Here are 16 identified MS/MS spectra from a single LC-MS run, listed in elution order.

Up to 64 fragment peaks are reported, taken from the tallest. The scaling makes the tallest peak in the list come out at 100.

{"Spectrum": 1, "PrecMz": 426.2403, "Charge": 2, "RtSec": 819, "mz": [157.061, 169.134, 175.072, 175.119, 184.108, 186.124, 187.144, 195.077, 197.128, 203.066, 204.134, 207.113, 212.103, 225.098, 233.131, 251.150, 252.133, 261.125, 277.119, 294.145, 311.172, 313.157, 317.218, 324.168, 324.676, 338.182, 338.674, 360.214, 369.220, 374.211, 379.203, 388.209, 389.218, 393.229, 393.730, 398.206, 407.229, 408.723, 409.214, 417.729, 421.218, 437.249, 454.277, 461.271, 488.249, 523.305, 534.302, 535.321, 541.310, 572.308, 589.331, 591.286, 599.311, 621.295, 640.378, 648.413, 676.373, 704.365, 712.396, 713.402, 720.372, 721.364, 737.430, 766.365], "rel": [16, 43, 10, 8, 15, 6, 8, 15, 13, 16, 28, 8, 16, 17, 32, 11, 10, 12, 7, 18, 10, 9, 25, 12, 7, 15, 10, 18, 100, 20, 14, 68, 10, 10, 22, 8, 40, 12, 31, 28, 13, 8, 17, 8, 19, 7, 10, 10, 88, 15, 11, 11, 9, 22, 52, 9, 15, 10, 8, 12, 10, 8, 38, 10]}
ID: NPVSHIGK [almost certain, 99%]
Modified residues: none
Elemental formula: C37H62N12O11
Precursor mass error: -0.1 ppm
Species: Aquifex aeolicus
Peak assignments: int PV-CO at 169.134; a2 at 184.108; y2-H2O at 186.124; b2-NH3 at 195.077; int PV at 197.128; y2 at 204.134; b2 at 212.103; int SH at 225.098; int HI at 251.150; b3-NH3 at 294.145; b3 at 311.172; y3 at 317.218; int VSH at 324.168; b6++ at 324.676; int SHI at 338.182; y7-H2O++ at 360.214; y7++ at 369.220; b4 at 398.206; parent-NH3++ at 417.729; int PVSH at 421.218; y4-NH3 at 437.249; y4 at 454.277; int PVSHI at 534.302; y5 at 541.310; y6 at 640.378; y7 at 737.430

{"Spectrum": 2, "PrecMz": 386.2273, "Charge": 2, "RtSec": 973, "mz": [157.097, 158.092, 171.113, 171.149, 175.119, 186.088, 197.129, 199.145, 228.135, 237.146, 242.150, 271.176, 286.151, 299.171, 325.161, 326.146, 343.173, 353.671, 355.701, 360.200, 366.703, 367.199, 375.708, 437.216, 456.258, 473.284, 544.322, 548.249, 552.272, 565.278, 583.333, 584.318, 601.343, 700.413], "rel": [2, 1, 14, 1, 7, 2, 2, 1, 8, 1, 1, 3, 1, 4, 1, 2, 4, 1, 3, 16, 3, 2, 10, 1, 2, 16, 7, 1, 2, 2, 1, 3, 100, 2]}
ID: AVGAIGQR [almost certain, 99%]
Modified residues: none
Elemental formula: C32H58N12O10
Precursor mass error: +0.2 ppm
Species: Aquifex aeolicus
Peak assignments: int VG at 157.097; y1-NH3 at 158.092; b2 at 171.113; y1 at 175.119; int GQ at 186.088; b3 at 228.135; y4++ at 237.146; int GAI at 242.150; a4 at 271.176; y2-NH3 at 286.151; b4 at 299.171; y3-NH3 at 343.173; y3 at 360.200; y4-NH3 at 456.258; y4 at 473.284; y5 at 544.322; y6-NH3 at 584.318; y6 at 601.343; y7 at 700.413

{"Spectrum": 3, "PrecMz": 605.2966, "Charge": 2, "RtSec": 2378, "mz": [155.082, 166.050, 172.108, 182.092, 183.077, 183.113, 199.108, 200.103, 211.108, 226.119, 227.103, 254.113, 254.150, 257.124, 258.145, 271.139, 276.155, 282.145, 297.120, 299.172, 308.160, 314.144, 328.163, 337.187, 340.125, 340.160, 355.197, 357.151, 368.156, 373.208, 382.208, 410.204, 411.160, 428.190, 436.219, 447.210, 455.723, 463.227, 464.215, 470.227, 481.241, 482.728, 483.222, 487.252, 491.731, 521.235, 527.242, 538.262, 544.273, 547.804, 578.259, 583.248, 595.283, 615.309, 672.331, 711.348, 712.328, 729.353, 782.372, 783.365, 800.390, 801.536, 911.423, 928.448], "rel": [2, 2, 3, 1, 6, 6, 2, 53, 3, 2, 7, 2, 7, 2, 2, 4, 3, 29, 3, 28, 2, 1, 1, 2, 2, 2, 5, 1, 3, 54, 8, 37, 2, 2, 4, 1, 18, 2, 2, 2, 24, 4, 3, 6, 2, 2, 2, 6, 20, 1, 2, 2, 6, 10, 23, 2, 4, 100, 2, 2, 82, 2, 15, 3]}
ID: (-17.03)-QVAQAGGAGNPEK [almost certain, 99%]
Modified residues: cyclisation to pyroglutamate on the N-terminus
Elemental formula: C50H80N16O19
Precursor mass error: +0.1 ppm
Species: Aquifex aeolicus
Peak assignments: int AQ-CO at 172.108; a2 at 183.113; int PE-CO at 199.108; int AQ at 200.103; b2 at 211.108; int PE at 227.103; a3 at 254.150; int QAG at 257.124; y2-H2O at 258.145; int AQA at 271.139; y2 at 276.155; b3 at 282.145; int VAQ at 299.172; y6++ at 308.160; int QAGG at 314.144; int AQAG at 328.163; int AGNP at 340.160; y3-H2O at 355.197; y3 at 373.208; a4 at 382.208; b4 at 410.204; y10-H2O++ at 455.723; b5-H2O at 463.227; b5-NH3 at 464.215; y4-NH3 at 470.227; b5 at 481.241; y4 at 487.252; y11-NH3++ at 491.731; b6-NH3 at 521.235; y5-NH3 at 527.242; b6 at 538.262; y5 at 544.273; b7-NH3 at 578.259; b7 at 595.283; y6 at 615.309; y7 at 672.331; y8-H2O at 711.348; y8-NH3 at 712.328; y8 at 729.353; y9-H2O at 782.372; y9-NH3 at 783.365; y9 at 800.390; y10-NH3 at 911.423; y10 at 928.448

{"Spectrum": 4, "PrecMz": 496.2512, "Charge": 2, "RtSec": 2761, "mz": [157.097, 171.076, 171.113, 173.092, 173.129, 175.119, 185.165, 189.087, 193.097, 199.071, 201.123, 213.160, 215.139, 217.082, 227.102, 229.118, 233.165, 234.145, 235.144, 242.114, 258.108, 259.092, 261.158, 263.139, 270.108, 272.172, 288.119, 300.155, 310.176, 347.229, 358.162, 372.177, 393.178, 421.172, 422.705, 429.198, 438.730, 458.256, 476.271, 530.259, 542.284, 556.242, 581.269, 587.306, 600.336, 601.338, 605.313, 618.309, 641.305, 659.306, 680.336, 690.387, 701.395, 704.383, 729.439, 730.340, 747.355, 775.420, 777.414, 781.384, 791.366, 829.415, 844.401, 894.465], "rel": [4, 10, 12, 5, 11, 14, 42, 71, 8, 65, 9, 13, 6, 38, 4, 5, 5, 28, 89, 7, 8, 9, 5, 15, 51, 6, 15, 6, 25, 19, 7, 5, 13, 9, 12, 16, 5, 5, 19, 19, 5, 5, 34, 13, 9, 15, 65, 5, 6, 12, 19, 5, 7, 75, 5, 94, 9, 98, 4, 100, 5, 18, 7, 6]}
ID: DTAVEELSK [almost certain, 99%]
Modified residues: none
Elemental formula: C41H70N10O18
Precursor mass error: +0.9 ppm
Species: Aquifex aeolicus
Peak assignments: int AV at 171.113; int TA at 173.092; int LS-CO at 173.129; a2 at 189.087; b2-H2O at 199.071; int LS at 201.123; b2 at 217.082; int VE at 229.118; y2 at 234.145; int EE at 259.092; b3-H2O at 270.108; b3 at 288.119; int AVE at 300.155; y3 at 347.229; int VEE at 358.162; int EEL at 372.177; int AVEE at 429.198; y4-H2O at 458.256; y4 at 476.271; y5-H2O at 587.306; y5 at 605.313; y6 at 704.383; y7 at 775.420

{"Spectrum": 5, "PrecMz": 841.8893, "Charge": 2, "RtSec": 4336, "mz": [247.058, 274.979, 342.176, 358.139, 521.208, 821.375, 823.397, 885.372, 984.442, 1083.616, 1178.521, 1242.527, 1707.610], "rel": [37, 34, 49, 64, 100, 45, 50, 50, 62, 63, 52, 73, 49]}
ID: VGANVEEVAQGM(+15.99)GYDK [highly likely, 90%]
Modified residues: oxidation on M12
Elemental formula: C70H111N19O27S
Precursor mass error: +1.4 ppm
Species: Aquifex aeolicus
Peak assignments: b4 at 342.176; y8-CH4SO at 821.375; y8 at 885.372; y9 at 984.442; y11 at 1242.527

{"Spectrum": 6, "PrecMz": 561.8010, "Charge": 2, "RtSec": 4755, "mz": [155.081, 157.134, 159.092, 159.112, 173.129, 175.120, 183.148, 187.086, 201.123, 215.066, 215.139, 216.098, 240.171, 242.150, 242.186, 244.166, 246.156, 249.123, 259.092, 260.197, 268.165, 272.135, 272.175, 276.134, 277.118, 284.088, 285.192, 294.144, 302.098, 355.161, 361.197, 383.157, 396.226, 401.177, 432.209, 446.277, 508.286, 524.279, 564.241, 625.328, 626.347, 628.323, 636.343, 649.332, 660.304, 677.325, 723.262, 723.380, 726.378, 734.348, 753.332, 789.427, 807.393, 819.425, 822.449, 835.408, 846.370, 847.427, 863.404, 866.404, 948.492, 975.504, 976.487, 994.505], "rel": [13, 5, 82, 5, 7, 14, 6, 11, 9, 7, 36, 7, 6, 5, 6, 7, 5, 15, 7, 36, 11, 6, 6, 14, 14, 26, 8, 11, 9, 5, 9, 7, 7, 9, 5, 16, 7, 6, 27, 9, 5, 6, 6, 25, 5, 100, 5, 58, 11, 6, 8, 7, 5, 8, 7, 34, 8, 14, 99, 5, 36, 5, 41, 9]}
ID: RDEYIWLK [almost certain, 99%]
Modified residues: none
Elemental formula: C53H79N13O14
Precursor mass error: +0.4 ppm
Species: Aquifex aeolicus
Peak assignments: imm. W at 159.092; y2-H2O at 242.186; y2 at 260.197; b2 at 272.135; b3 at 401.177; b6++ at 432.209; y3 at 446.277; b4 at 564.241; a5 at 649.332; b5-NH3 at 660.304; b5 at 677.325; a6 at 835.408; b6-NH3 at 846.370; b6 at 863.404; a7 at 948.492; b7 at 976.487

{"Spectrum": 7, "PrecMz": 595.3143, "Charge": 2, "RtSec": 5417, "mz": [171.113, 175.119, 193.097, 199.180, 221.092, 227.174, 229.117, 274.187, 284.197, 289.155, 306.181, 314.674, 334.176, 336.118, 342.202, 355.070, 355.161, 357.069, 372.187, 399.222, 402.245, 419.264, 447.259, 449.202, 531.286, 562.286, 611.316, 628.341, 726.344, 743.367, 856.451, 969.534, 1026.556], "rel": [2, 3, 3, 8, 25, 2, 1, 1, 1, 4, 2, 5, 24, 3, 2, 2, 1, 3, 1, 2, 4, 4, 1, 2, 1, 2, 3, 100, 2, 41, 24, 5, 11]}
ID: YGLIDPEQVR [almost certain, 99%]
Modified residues: none
Elemental formula: C53H84N14O17
Precursor mass error: +0.1 ppm
Species: Aquifex aeolicus
Peak assignments: int GL at 171.113; y1 at 175.119; a2 at 193.097; int LI-CO at 199.180; b2 at 221.092; int LI at 227.174; int ID at 229.117; y2 at 274.187; int GLI at 284.197; a3 at 306.181; y5++ at 314.674; b3 at 334.176; int LID at 342.202; int PEQ at 355.161; y6++ at 372.187; int GLID at 399.222; y3 at 402.245; a4 at 419.264; b4 at 447.259; y4 at 531.286; b5 at 562.286; y5-NH3 at 611.316; y5 at 628.341; y6-NH3 at 726.344; y6 at 743.367; y7 at 856.451; y8 at 969.534; y9 at 1026.556

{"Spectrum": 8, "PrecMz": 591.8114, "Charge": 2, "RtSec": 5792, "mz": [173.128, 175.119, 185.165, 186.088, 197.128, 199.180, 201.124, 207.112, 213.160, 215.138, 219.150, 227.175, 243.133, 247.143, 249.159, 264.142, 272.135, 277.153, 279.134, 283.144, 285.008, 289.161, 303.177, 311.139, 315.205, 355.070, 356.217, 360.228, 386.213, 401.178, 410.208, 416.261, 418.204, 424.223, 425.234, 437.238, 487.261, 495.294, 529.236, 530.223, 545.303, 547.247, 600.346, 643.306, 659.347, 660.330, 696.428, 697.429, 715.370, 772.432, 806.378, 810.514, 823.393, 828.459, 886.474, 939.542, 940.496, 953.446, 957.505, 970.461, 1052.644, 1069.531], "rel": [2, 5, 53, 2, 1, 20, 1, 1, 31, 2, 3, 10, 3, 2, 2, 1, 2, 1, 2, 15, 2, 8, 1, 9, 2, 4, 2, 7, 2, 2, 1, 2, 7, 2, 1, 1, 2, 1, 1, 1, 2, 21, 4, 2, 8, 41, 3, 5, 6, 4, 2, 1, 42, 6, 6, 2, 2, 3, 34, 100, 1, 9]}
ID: IVFYIEENR [almost certain, 99%]
Modified residues: none
Elemental formula: C55H83N13O16
Precursor mass error: +0.1 ppm
Species: Aquifex aeolicus
Peak assignments: y1 at 175.119; a2 at 185.165; b2 at 213.160; int IE-CO at 215.138; int VF-CO at 219.150; int IE at 243.133; int VF at 247.143; int YI-CO at 249.159; y2-NH3 at 272.135; int YI at 277.153; int FY-CO at 283.144; y2 at 289.161; int FY at 311.139; b3 at 360.228; y3-NH3 at 401.178; int VFY at 410.208; y3 at 418.204; int FYI at 424.223; y4-H2O at 529.236; y4-NH3 at 530.223; y4 at 547.247; y5-NH3 at 643.306; y5 at 660.330; y6 at 823.393; y7 at 970.461; y8 at 1069.531
Probable co-eluting peptide: IIEIDITPNR/2 at m/z 592.34, with b2 at 227.175; b3 at 356.217; y3 at 386.213; y4 at 487.261; y5 at 600.346; y6 at 715.370; y7 at 828.459; y8 at 957.505

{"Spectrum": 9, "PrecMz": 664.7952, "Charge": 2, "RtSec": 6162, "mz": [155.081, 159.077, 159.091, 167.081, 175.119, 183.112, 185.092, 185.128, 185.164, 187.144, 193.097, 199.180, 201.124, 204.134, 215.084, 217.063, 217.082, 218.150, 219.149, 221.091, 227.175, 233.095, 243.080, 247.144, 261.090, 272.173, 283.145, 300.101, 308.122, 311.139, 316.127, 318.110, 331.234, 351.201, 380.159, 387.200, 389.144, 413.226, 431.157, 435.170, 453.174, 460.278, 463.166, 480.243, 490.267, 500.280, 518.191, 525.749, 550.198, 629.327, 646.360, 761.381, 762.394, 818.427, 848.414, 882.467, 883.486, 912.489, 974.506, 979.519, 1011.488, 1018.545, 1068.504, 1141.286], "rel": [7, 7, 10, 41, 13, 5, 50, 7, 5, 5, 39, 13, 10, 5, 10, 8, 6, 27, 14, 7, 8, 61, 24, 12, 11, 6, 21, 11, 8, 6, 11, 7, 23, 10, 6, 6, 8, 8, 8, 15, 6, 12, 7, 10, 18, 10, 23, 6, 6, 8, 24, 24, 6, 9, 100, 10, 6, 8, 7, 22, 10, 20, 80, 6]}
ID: EMGYSDWEIAK [almost certain, 99%]
Modified residues: none
Elemental formula: C59H85N13O20S
Precursor mass error: +0.3 ppm
Species: Aquifex aeolicus
Peak assignments: imm. W at 159.091; int IA at 185.128; int GY-CO at 193.097; y2-NH3 at 201.124; y2 at 218.150; int GY at 221.091; a2 at 233.095; b2-H2O at 243.080; b2 at 261.090; b3-H2O at 300.101; int GYS at 308.122; int WE at 316.127; b3 at 318.110; y3 at 331.234; int SDW at 389.144; int DWE at 431.157; y4 at 460.278; b4-H2O at 463.166; int SDWE at 518.191; y9-H2O++ at 525.749; b5-H2O at 550.198; y5-NH3 at 629.327; y5 at 646.360; y6 at 761.381; y7 at 848.414; y8 at 1011.488; y9 at 1068.504

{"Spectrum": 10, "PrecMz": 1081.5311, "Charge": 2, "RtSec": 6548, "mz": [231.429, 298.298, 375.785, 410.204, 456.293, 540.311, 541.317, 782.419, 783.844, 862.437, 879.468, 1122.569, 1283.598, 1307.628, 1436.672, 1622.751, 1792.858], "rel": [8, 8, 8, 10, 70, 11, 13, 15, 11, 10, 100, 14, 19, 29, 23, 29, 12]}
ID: LAGQGLWEGENQPPNDPAIR [highly likely, 90%]
Modified residues: none
Elemental formula: C94H144N28O31
Precursor mass error: -3.5 ppm
Species: Aquifex aeolicus
Peak assignments: b5-NH3 at 410.204; y4 at 456.293; b6 at 540.311; y7 at 782.419; y8-NH3 at 862.437; y8 at 879.468; b12 at 1283.598; y12 at 1307.628; y13 at 1436.672; y14 at 1622.751; y16 at 1792.858

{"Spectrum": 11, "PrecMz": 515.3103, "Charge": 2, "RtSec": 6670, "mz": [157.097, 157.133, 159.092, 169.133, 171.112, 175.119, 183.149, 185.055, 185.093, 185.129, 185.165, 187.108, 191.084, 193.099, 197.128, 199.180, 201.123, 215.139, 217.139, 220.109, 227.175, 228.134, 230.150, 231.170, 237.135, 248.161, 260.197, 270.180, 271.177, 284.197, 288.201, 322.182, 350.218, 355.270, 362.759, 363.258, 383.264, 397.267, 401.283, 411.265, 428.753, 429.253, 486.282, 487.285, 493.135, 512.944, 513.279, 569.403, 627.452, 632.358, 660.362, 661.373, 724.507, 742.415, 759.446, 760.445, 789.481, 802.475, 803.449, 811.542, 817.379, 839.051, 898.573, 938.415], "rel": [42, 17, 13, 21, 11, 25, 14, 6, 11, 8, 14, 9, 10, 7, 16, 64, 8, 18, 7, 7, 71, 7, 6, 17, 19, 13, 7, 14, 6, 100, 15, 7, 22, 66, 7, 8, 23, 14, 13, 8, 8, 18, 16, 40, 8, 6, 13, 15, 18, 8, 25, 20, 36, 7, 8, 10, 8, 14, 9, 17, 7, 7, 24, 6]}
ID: MSSPILILR [almost certain, 99%]
Modified residues: none
Elemental formula: C46H84N12O12S
Precursor mass error: +0.8 ppm
Species: Aquifex aeolicus
Peak assignments: y1 at 175.119; a2 at 191.084; y2-NH3 at 271.177; y2 at 288.201; y6++ at 362.759; y7-H2O++ at 397.267; y3 at 401.283; y5 at 627.452; y6 at 724.507; b7 at 742.415; y7 at 811.542; y8 at 898.573

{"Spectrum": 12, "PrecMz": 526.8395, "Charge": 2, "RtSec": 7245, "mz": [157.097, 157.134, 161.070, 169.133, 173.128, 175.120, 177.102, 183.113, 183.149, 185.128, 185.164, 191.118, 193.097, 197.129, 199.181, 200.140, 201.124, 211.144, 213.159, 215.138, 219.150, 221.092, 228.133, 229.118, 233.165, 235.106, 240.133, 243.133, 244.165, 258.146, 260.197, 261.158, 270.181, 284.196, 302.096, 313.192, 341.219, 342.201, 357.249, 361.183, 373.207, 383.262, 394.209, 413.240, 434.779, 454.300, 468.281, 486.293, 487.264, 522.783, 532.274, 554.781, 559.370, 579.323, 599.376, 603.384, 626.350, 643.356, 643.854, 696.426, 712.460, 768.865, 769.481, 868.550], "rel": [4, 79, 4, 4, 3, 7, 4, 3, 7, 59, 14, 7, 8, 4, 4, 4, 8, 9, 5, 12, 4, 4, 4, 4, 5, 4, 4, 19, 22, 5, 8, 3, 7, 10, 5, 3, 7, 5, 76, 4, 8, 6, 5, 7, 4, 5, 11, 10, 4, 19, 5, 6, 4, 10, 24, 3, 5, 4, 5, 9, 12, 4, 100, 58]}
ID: ALVGLLEPIK [almost certain, 99%]
Modified residues: none
Elemental formula: C50H89N11O13
Precursor mass error: +0.3 ppm
Species: Aquifex aeolicus
Peak assignments: int VG at 157.097; a2 at 157.134; int PI-CO at 183.149; b2 at 185.128; int LV-CO at 185.164; int PI at 211.144; int LV at 213.159; int LE-CO at 215.138; int LE at 243.133; y2 at 260.197; int LVG at 270.181; b3 at 284.196; b4 at 341.219; y3 at 357.249; int LVGL at 383.262; int GLLE at 413.240; y8++ at 434.779; b5 at 454.300; y4-H2O at 468.281; y4 at 486.293; y5 at 599.376; b7 at 696.426; y6 at 712.460; y7 at 769.481; y8 at 868.550

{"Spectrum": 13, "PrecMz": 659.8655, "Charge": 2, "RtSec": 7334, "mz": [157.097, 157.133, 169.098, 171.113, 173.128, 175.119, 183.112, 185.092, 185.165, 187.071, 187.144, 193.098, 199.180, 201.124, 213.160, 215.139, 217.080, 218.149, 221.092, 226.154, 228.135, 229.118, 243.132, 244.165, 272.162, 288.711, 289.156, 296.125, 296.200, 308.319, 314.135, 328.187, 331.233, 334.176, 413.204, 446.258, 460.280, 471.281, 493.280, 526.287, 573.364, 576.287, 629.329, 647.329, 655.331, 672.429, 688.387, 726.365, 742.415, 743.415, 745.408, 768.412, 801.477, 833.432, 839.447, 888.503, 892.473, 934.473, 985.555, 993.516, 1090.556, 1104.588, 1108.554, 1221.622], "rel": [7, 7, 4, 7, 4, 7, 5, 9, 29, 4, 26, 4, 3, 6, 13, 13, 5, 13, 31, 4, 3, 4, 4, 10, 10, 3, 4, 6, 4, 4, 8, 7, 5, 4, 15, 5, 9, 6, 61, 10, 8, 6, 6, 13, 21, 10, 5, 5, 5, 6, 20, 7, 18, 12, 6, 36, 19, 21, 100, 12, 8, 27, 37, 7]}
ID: YGIPSEVIEIAK [almost certain, 99%]
Modified residues: none
Elemental formula: C61H99N13O19
Precursor mass error: -1.2 ppm
Species: Aquifex aeolicus
Peak assignments: a2 at 193.098; y2-NH3 at 201.124; y2 at 218.149; b2 at 221.092; int PSE-H2O at 296.125; int PSE at 314.135; y3 at 331.233; b3 at 334.176; int PSEV at 413.204; y4 at 460.280; y9++ at 493.280; int PSEVI at 526.287; y5 at 573.364; int PSEVIE at 655.331; y6 at 672.429; y7 at 801.477; y8 at 888.503; y9 at 985.555
Probable co-eluting peptide: VLDTFGLEGELK/2 at m/z 660.86, with b2 at 213.160; b3 at 328.187; y4 at 446.258; y6 at 688.387; y7 at 745.408; y8 at 892.473; y10 at 1108.554

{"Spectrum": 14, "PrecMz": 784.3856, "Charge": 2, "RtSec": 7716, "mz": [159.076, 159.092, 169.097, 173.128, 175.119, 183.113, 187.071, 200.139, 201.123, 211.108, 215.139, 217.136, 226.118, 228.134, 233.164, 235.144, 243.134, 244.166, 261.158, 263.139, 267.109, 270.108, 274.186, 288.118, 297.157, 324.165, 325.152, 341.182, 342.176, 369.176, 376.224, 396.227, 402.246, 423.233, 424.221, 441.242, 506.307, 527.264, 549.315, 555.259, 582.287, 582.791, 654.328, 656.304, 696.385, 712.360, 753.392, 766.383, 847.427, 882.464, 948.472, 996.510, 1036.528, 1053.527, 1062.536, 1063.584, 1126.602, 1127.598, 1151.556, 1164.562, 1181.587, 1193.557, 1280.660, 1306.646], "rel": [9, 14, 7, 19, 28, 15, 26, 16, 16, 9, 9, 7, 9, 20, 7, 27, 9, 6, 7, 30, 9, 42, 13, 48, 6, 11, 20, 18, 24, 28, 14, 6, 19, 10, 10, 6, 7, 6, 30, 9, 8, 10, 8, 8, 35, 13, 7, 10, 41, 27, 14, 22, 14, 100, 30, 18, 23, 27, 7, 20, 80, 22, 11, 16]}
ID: GETVQGNWFFQVR [almost certain, 99%]
Modified residues: none
Elemental formula: C72H102N20O20
Precursor mass error: -0.8 ppm
Species: Aquifex aeolicus
Peak assignments: a2 at 159.076; imm. W at 159.092; int TV-CO at 173.128; y1 at 175.119; int TV-H2O at 183.113; b2 at 187.071; int VQ-CO at 200.139; int TV at 201.123; int VQ at 228.134; b3-H2O at 270.108; y2 at 274.186; b3 at 288.118; b4-H2O at 369.176; y3 at 402.246; y8++ at 527.264; y4 at 549.315; y9-NH3++ at 582.791; y5 at 696.385; y6 at 882.464; y7 at 996.510; y8 at 1053.527; y9-NH3 at 1164.562; y9 at 1181.587; y10 at 1280.660
Probable co-eluting peptide: YVLMNTPEDFIAR/2 at m/z 784.89, with b2 at 263.139; b3 at 376.224; y4 at 506.307; y7 at 847.427; y10 at 1193.557; y11 at 1306.646

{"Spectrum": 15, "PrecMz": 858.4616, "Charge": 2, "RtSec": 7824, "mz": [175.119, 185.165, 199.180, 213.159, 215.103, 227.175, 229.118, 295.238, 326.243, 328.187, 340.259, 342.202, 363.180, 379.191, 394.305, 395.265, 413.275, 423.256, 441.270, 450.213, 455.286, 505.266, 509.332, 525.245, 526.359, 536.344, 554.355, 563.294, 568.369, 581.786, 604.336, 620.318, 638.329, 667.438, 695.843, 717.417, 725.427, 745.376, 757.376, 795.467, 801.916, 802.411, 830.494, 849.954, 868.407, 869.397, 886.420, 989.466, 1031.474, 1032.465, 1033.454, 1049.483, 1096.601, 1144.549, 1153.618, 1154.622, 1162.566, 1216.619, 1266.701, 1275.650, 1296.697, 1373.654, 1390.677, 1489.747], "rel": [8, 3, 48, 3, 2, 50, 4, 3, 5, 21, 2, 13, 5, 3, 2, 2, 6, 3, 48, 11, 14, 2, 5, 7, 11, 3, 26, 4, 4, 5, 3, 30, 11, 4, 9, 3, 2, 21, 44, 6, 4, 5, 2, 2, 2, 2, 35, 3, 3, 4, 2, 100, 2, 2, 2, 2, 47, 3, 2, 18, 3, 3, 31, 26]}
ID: LIVDLIYEHGISGMR [almost certain, 99%]
Modified residues: none
Elemental formula: C77H126N20O22S
Precursor mass error: +0.6 ppm
Species: Aquifex aeolicus
Peak assignments: y1 at 175.119; int IV-CO at 185.165; a2 at 199.180; int IV at 213.159; int VD at 215.103; b2 at 227.175; int DL at 229.118; b3 at 326.243; int IVD at 328.187; int DLI at 342.202; y3 at 363.180; y7++ at 379.191; a4 at 413.275; b4-H2O at 423.256; b4 at 441.270; y4 at 450.213; int DLIY at 505.266; y9++ at 525.245; a5 at 526.359; b5-H2O at 536.344; b5 at 554.355; y5 at 563.294; y10++ at 581.786; y6 at 620.318; y11++ at 638.329; b6 at 667.438; y12++ at 695.843; y13++ at 745.376; y7 at 757.376; y14++ at 801.916; y14++ M+1 at 802.411; b7 at 830.494; parent-NH3++ at 849.954; y8-H2O at 868.407; y8-NH3 at 869.397; y8 at 886.420; y9-H2O at 1031.474; y9 at 1049.483; b9 at 1096.601; y10-H2O at 1144.549; b10 at 1153.618; b10 M+1 at 1154.622; y10 at 1162.566; b11 at 1266.701; y11 at 1275.650; y12-NH3 at 1373.654; y12 at 1390.677; y13 at 1489.747

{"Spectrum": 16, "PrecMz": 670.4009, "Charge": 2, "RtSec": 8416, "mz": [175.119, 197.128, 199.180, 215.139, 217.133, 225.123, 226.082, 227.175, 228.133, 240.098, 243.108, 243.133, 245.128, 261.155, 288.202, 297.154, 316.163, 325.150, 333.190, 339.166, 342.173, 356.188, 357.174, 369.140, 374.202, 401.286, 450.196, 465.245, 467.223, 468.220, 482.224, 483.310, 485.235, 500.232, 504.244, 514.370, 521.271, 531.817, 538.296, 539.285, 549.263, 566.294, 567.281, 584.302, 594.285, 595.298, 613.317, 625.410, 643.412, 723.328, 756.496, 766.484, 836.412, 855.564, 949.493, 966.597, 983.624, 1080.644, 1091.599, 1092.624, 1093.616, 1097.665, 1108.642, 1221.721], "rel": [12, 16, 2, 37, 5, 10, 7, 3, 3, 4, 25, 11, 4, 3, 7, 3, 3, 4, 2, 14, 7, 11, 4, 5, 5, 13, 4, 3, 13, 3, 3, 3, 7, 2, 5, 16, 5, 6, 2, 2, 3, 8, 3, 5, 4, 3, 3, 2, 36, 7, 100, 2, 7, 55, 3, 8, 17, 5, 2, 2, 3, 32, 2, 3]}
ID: EINQVIEILLR [almost certain, 99%]
Modified residues: none
Elemental formula: C60H106N16O18
Precursor mass error: +0.1 ppm
Species: Aquifex aeolicus
Peak assignments: y1 at 175.119; int IL-CO at 199.180; a2 at 215.139; b2-H2O at 225.123; int IL at 227.175; int IN at 228.133; int NQ at 243.108; b2 at 243.133; y2 at 288.202; b3-H2O at 339.166; int NQV at 342.173; b3 at 357.174; y3 at 401.286; b4-H2O at 467.223; y8-H2O++ at 483.310; b4 at 485.235; y4 at 514.370; b5-H2O at 566.294; b5-NH3 at 567.281; b5 at 584.302; y5 at 643.412; y6 at 756.496; y7 at 855.564; y8-NH3 at 966.597; y8 at 983.624; y9-NH3 at 1080.644; y9 at 1097.665

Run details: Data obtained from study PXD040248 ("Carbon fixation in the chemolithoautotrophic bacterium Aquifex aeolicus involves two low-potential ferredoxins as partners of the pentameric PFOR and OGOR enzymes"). The sample was obtained from Aquifex aeolicus. Experimental condition: strain: VF5; material: cells; medium: SME mineral medium with thiosulfate under H2/CO2; time: late exponential phase; extract: total protein extract (5% SDS), S-Trap digestion. The protein sample was treated with trypsin for digestion. Peptides were fragmented with HCD and the spectra were recorded on Q Exactive.